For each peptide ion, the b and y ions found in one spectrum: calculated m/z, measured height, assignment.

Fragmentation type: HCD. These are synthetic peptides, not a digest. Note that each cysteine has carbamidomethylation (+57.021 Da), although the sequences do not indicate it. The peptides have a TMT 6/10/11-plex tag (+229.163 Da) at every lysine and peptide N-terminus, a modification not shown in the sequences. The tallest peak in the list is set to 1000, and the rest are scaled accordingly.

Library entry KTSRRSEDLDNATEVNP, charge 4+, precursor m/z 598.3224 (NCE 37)
#1 (116.071,750) <y1>
#2 (230.114,111) <y2>
#3 (473.609,153) <b8 3+>
#4 (549.646,667) <b10 3+>
#5 (587.660,319) <b11 3+>
#6 (611.339,417) <b12 3+>
#7 (645.022,361) <b13 3+>
#8 (652.396,56) <b7 2+>
#9 (688.036,1000) <b14 3+>
#10 (709.909,139) <b8 2+>
#11 (721.059,125) <b15 3+>
#12 (759.073,222) <b16 3+>
#13 (823.965,125) <b10 2+>
#14 (880.986,56) <b11 2+>
#15 (916.505,56) <b12 2+>
#16 (1031.550,153) <b14 2+>

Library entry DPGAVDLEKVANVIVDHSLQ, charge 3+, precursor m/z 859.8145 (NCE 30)
#1 (147.076,333) <y1>
#2 (345.197,1000) <b1>
#3 (484.251,500) <y4>
#4 (599.278,333) <y5>
#5 (692.398,333) <b9 2+>
#6 (698.347,167) <y6>
#7 (741.932,333) <b10 2+>
#8 (777.451,333) <b11 2+>
#9 (784.404,500) <b6>
#10 (834.472,500) <b12 2+>
#11 (884.006,666) <b13 2+>
#12 (897.520,167) <y14 2+>
#13 (940.548,666) <b14 2+>
#14 (990.083,500) <b15 2+>
#15 (1047.596,1000) <b16 2+>
#16 (1117.123,167) <y19 2+>

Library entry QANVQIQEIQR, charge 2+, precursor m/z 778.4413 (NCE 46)
#1 (175.119,420) <y1>
#2 (303.178,110) <y2>
#3 (358.229,580) <b1>
#4 (416.262,210) <y3>
#5 (429.266,310) <b2>
#6 (543.309,1000) <b3>
#7 (545.304,90) <y4>
#8 (642.377,500) <b4>
#9 (673.363,90) <y5>
#10 (770.436,670) <b5>
#11 (786.447,90) <y6>
#12 (883.520,120) <b6>
#13 (914.505,50) <y7>
#14 (1011.578,50) <b7>
#15 (1013.574,60) <y8>
#16 (1127.617,40) <y9>
#17 (1140.621,30) <b8>
#18 (1198.654,90) <y10>
#19 (1381.764,30) <b10>

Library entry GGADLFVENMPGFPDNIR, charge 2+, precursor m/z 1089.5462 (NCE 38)
#1 (175.119,220) <y1>
#2 (287.192,80) <b1>
#3 (288.203,40) <y2>
#4 (344.213,90) <b2>
#5 (402.246,550) <y3>
#6 (415.250,90) <b3>
#7 (517.273,20) <y4>
#8 (530.277,1000) <b4>
#9 (614.326,180) <y5>
#10 (643.361,330) <b5>
#11 (761.394,40) <y6>
#12 (790.430,430) <b6>
#13 (818.416,40) <y7>
#14 (889.498,180) <b7>
#15 (915.468,340) <y8>
#16 (1018.541,140) <b8>
#17 (1046.509,70) <y9>
#18 (1132.584,220) <b9>
#19 (1160.552,130) <y10>
#20 (1263.624,90) <b10>
#21 (1289.594,100) <y11>
#22 (1388.663,60) <y12>
#23 (1417.698,20) <b12>
#24 (1535.731,30) <y13>
#25 (1648.815,60) <y14>